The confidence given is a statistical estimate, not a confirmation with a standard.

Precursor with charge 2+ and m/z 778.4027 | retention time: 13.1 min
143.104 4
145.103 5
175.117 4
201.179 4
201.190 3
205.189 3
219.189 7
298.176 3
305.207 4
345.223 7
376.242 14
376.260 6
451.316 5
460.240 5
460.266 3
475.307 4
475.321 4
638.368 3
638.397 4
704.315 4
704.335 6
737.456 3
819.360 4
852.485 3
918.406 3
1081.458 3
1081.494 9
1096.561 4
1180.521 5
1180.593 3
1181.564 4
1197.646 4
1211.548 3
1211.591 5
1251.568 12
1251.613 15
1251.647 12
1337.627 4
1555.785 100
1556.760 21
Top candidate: [iTRAQ8plex]-AVYVDEDDVAR
Conf.: high, 99%
Close rivals: -
Mods: an iTRAQ 8-plex tag on the N-terminus | Precursor error: +4.9 ppm | Share of listed intensity explained: 19% | Bonds covered: 8 of 10 | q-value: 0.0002 | Taxon: Arachis hypogaea | Precursor neutral mass: 1554.791 Da | Order not fixed by the main ion series: E6-D7, V9-A10
Fragment annotation: y9 1081.494; y3 345.223; b1 376.260; b8 1211.591; b2 475.321; y1 175.117; y7 819.360; b7 1096.561; b3 638.397; y6 704.315; b5 852.485; y8 918.406; b4 737.456

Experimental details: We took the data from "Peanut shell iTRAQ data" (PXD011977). Sample origin: Arachis hypogaea. Sample conditions: run type: fraction series; material: shell; extract: high-pH reversed-phase peptide fraction; itraq channels: mixed treatment conditions. Digest: trypsin. These spectra were measured on TripleTOF 5600.